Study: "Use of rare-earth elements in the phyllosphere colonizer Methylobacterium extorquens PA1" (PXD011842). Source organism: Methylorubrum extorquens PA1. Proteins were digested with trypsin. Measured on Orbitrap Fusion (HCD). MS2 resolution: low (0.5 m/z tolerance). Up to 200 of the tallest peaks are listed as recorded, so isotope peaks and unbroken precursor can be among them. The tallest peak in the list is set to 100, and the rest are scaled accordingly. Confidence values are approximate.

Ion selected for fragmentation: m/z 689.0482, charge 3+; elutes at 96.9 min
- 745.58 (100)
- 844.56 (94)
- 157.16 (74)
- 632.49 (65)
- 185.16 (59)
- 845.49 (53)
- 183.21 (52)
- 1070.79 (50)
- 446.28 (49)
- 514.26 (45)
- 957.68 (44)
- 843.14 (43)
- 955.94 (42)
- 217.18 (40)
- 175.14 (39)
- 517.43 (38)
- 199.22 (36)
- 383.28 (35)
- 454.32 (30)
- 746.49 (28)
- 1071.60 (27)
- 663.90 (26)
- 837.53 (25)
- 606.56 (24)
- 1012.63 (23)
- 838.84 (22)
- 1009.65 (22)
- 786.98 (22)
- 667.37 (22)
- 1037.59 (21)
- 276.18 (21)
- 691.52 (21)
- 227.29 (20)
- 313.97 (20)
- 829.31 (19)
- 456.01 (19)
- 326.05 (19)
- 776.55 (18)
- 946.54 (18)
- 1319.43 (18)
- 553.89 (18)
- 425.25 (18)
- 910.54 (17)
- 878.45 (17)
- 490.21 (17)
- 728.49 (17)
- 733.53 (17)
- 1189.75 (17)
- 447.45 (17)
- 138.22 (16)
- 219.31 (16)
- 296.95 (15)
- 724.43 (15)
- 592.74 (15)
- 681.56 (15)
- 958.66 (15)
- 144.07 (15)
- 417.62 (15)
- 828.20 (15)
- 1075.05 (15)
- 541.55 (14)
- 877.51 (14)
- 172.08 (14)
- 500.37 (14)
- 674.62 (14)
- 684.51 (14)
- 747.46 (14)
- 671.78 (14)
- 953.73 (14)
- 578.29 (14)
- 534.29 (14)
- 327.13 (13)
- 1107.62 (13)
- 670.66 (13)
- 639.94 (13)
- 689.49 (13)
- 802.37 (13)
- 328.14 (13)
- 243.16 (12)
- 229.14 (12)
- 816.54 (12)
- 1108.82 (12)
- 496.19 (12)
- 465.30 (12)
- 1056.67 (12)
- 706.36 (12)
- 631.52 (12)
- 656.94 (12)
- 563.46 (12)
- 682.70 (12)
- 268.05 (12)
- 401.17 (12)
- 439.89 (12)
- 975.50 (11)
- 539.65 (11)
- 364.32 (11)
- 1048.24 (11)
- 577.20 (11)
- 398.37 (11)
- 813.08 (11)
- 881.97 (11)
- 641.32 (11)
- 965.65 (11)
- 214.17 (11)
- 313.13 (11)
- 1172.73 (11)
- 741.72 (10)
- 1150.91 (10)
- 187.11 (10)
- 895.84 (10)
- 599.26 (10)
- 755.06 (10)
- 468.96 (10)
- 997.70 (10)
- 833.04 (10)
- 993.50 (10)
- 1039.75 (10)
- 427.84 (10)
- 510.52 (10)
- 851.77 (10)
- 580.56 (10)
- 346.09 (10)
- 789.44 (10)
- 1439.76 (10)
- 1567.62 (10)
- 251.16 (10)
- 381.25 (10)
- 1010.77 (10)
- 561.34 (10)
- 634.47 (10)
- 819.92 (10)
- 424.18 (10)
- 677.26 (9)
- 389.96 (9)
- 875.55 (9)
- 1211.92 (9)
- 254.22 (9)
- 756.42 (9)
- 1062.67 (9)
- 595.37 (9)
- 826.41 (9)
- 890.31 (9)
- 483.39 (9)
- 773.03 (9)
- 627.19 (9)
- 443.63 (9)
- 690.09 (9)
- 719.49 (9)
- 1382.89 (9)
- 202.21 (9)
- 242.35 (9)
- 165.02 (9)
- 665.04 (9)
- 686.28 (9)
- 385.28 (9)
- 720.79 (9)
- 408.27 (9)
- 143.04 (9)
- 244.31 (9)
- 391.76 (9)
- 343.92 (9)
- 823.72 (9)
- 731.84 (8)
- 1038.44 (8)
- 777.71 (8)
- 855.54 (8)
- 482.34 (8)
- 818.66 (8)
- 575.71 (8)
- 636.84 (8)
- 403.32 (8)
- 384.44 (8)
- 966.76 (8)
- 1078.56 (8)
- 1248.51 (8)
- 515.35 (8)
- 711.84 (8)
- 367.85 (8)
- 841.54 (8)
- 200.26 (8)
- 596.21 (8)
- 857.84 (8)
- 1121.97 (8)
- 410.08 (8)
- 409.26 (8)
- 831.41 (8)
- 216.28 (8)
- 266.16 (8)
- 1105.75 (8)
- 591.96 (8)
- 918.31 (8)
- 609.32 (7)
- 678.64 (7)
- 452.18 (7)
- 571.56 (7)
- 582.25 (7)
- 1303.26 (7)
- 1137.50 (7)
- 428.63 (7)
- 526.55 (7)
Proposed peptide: AIEAELGPIDVLVNNAGITR
How sure: confident, 98%
Molecular formula: C90H153N25O30 | Calculated mass: 2064.1215 Da | Protein's organism: Methylorubrum extorquens | Precursor neutral mass: 2064.123 Da
Fragment ions: a2 or y1-H2O = 157.16, y1 = 175.14, b2 = 185.16, y2 = 276.18, b4 = 385.28, y4 = 446.28, y4 iso1 = 447.45, y5-NH3 = 500.37, b5 = 514.26, b5 iso1 = 515.35, y5 = 517.43, b6-H2O = 609.32, b7 = 684.51, y13 2+ = 691.52, y7 = 745.58, y7 iso1 = 746.49, y15 2+ = 776.55, y8 = 844.56, y8 iso1 = 845.49, y9 = 957.68, y9 iso1 = 958.66, y19 2+ = 997.70, b10 = 1009.65, b10 iso1 = 1010.77, y10 = 1056.67